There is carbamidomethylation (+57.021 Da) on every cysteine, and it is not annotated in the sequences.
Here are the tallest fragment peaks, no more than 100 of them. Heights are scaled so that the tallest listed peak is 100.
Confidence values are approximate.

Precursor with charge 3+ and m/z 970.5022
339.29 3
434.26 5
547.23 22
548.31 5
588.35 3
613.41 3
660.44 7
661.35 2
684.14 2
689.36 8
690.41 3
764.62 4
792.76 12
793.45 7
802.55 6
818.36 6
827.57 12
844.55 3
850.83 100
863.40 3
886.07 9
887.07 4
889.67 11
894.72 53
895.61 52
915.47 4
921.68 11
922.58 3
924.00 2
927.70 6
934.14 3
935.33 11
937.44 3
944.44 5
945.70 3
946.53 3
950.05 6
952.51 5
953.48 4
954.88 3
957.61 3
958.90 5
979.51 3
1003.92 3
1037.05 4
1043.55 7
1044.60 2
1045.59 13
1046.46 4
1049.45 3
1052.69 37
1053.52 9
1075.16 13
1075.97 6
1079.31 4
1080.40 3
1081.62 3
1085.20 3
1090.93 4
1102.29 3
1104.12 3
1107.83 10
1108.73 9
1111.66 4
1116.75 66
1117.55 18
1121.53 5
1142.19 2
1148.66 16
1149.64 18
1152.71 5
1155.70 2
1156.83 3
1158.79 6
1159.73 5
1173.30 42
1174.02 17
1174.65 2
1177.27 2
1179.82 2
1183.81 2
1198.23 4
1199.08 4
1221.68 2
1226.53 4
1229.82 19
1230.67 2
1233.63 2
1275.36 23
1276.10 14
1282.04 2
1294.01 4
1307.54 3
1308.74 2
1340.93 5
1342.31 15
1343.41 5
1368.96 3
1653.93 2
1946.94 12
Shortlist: {"EPPQLLQFDAWGNRVDQLITSPAWK": 0.99}
Modifications: none
Error: -0.8 ppm
Matched intensity: 36%
Cleavages seen: 15 of 24
Neutral mass: 2908.485 Da
Explained peaks: 434.26 [b4-H2O]; 547.23 [b5-H2O]; 588.35 [y5]; 660.44 [b6-H2O]; 689.36 [y6]; 690.41 [y6 13C]; 764.62 [y13^2]; 792.76 [y14^2]; 802.55 [y7]; 886.07 [y15^2]; 915.47 [y8]; 921.68 [y16^2]; 934.14 [b16^2]; 935.33 [b8-H2O]; 1043.55 [y9]; 1044.60 [y9 13C]; 1045.59 [b18-H2O^2]; 1052.69 [y18^2]; 1107.83 [y19-H2O^2]; 1116.75 [y19^2]; 1121.53 [b10-H2O]; 1158.79 [y10]; 1159.73 [y10 13C]; 1173.30 [y20^2]; 1229.82 [y21^2]; 1342.31 [y23^2]

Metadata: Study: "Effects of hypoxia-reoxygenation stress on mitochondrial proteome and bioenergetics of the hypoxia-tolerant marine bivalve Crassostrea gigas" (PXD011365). Species sampled: Magallana gigas. The sample: material: gill mitochondria; extract: phosphoprotein-enriched mitochondrial proteins. Proteins were cut into peptides with trypsin. Fragments were measured at unit resolution, so match them within 0.5 m/z.